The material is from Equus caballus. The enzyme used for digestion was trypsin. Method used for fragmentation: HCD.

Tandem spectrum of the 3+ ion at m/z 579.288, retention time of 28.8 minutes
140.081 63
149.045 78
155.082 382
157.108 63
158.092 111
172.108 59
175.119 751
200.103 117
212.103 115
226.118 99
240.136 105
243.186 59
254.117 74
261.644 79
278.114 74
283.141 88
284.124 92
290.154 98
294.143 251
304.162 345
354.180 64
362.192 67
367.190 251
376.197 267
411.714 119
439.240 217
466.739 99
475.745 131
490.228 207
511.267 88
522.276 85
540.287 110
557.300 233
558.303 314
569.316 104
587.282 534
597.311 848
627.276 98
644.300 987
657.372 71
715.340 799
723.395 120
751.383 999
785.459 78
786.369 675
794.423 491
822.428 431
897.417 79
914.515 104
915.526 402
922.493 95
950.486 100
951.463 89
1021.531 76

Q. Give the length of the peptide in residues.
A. Residues: 19.

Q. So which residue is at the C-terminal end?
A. R (arginine).

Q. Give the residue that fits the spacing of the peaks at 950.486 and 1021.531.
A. The difference is 71.045, which corresponds to alanine (A), residue mass 71.037.

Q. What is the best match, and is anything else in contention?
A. RGPGATGPGAQAAGPGEER
P(correct): 99%

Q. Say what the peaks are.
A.
* 175.119 = y1+
* 304.162 = y2+
* 490.228 = y4+
* 587.282 = y5+
* 294.143 = y5++
* 644.300 = y6+
* 715.340 = y7+
* 786.369 = y8+
* 439.240 = b5+
* 540.287 = b6+
* 597.311 = b7+
* 751.383 = b9+
* 376.197 = b9++
* 822.428 = b10+
* 411.714 = b10++
* 950.486 = b11+
* 475.745 = b11++
* 1021.531 = b12+
* 511.267 = b12++
* 157.108 = y1-H2O+
* 158.092 = y1-NH3+
* 627.276 = y6-NH3+
* 897.417 = y9-NH3+
* 522.276 = b6-H2O+
* 261.644 = b6-H2O++
* 290.154 = b7-H2O++
* 367.190 = b9-H2O++
* 466.739 = b11-H2O++
* 569.316 = a7+
* 723.395 = a9+
* 794.423 = a10+
* 155.082 = internal GP
* 172.108 = internal AQ-CO
* 200.103 = internal AQ
* 212.103 = internal GPG
* 226.118 = internal PGA
* 283.141 = internal GPGA
* 284.124 = internal PGE
* 354.180 = internal PGAQ

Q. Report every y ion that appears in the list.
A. y1, y2, y4, y5, y6, y7 and y8.